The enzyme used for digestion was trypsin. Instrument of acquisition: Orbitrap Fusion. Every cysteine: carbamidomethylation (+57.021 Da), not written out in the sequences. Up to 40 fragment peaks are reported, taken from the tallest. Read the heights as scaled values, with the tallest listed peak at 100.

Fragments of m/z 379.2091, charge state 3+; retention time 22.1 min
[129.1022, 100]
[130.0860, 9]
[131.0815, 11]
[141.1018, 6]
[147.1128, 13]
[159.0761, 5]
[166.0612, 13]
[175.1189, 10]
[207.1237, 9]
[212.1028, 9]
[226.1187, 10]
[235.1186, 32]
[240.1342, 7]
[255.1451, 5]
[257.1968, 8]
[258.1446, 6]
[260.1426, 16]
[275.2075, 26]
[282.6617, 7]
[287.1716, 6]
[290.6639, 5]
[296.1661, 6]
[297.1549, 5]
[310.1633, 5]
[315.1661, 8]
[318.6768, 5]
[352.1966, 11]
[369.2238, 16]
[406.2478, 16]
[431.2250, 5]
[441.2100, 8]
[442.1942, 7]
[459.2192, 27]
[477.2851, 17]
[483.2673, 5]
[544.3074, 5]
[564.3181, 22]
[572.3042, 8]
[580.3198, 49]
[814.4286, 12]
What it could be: {"KESGGLSAMKK": "99%"}
Mods: none
Chemical formula: C47H86N14O16S
Monoisotopic mass: 1134.6067 Da
Cleavages seen: 7 of 10
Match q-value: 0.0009
Marked peaks: y1-H2O+ 129.1022 | b5+ 459.2192 | y2+ 275.2075 | y5+ 564.3181 | y4+ 477.2851 | y3+ 406.2478 | y1+ 147.1128 | y1-NH3+ 130.0860 | internal-SGGL 315.1661 | b6+ 572.3042 | y2-H2O+ 257.1968 | b5-H2O+ 441.2100 | b2-H2O+ 240.1342 | y5++ 282.6617 | b5-NH3+ 442.1942 | b2+ 258.1446 | a6+ 544.3074 | y9-NH3++ 431.2250